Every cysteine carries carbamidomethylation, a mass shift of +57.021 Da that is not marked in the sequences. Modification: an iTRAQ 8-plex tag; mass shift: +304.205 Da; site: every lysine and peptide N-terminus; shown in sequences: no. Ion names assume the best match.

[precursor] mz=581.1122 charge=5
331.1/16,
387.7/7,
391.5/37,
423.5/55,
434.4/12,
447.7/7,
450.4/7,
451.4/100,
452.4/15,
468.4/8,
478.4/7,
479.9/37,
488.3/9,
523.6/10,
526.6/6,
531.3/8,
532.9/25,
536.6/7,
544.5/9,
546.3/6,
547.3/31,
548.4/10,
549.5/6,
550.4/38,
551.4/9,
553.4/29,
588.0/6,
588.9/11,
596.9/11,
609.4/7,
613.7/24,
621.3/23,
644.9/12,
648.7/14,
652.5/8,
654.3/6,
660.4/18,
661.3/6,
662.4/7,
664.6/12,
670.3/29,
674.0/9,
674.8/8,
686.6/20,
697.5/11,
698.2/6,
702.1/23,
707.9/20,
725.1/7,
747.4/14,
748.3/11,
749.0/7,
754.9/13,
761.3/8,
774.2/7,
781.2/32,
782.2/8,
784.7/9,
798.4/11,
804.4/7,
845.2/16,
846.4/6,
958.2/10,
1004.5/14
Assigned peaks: y1 +K at 451.4 | y2 +V at 550.4 | y3 +A at 621.3 | y4 +C at 781.2 | y4^2 at 391.5 | y5^2 +I at 447.7 | y11^2 at 798.4 | b2 +EL at 547.3 | b3 +L at 660.4 | b5^2 +NA at 423.5 | b6^2 +L at 479.9 | b15^2 at 1004.5 | b1 or y1-17 at 434.4 | y1 M+1 at 452.4 | b2 M+1 at 548.4 | y2 M+1 at 551.4 | b3 M+1 at 661.3 | y4 M+1 at 782.2
Proposed peptide: ELLNALFSNPM[+15.9949]DDNLICAVK
Match probability: 99%
Monoisotopic mass: 2900.5237 Da
Error: +0.3 ppm
Explained intensity: 47%
Precursor neutral mass: 2900.525 Da
Order not fixed by the main ion series: E1-L2, N4-A5, F7-N9, P10-L15

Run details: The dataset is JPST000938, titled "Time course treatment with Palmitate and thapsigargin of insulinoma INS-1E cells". Sample from Rattus rattus. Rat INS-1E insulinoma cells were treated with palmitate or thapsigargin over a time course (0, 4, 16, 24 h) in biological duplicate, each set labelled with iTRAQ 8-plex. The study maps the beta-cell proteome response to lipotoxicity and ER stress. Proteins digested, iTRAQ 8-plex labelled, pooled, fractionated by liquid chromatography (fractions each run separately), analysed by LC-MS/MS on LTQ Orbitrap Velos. Sample details: material: INS-1E insulinoma cells; strain: INS-1E. Proteins were subjected to digestion with trypsin. Note that the data were acquired on LTQ Orbitrap Velos with CID fragmentation. MS2 resolution: low (0.5 m/z tolerance).